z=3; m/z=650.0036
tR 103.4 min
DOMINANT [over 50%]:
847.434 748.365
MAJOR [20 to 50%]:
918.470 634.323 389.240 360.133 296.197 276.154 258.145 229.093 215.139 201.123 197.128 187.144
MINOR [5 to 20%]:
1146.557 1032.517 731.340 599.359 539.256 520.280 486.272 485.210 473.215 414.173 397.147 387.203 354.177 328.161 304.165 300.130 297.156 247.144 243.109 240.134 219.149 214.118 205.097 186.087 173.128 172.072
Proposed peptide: ITVFGVGGAGGNAVNNMIEK 99%
Modifications: none
Chemical formula: C84H138N24O27S
Calculated mass: 1946.9884 Da
Explained intensity: 86%
Backbone bonds with an ion: 10 of 19
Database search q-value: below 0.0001
From protein: Cell division protein FtsZ (ftsZ, Q5LU54)
Fragment ions: 172.07 internal GN; 173.13 internal TV-CO; 186.09 internal NA; 187.14 a2; 197.13 b2-H2O; 201.12 internal TV; 205.10 internal FG; 214.12 internal VN; 215.14 b2; 219.15 internal VF-CO; 229.09 internal NN; 243.11 internal GNA; 247.14 internal VF; 258.15 y2-H2O; 276.15 y2; 296.20 b3-H2O; 300.13 internal AGGN; 304.17 internal VFG; 328.16 internal VNN; 360.13 internal NNM; 389.24 y3; 473.22 internal NNMI; 520.28 y4; 599.36 b6-H2O; 634.32 y5; 731.34 y6-NH3; 748.37 y6; 847.43 y7; 918.47 y8; 1032.52 y9; 1146.56 y11

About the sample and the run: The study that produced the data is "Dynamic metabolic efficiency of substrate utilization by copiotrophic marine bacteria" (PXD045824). The study covers Alteromonas macleodii and Ruegeria pomeroyi DSS-3. Conditions of this sample: strain: DSS-3; material: cells; medium: glucose + acetate. Digestion enzyme: trypsin. The measurements were made on Orbitrap Fusion.